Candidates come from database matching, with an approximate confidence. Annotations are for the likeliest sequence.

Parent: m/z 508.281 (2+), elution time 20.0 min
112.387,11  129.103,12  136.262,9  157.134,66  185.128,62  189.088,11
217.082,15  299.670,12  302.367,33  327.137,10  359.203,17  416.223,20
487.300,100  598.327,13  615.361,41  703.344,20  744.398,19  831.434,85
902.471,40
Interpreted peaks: {"831.434": "y6", "416.223": "y6²⁺", "902.471": "y7 +A", "185.128": "b2 +LA", "157.134": "a2"}
Peptide call: LALREEER
Certainty: 0.70
Observed mass: 1014.547 Da

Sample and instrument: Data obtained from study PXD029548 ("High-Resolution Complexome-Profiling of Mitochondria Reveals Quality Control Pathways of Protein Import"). Sample from Saccharomyces cerevisiae. Conditions of this sample: material: isolated mitochondria; extract: digitonin-solubilised protein complexes, blue native gel slice; fraction: gel slice 113. Enzyme: trypsin. Acquisition instrument: Orbitrap Exploris 480.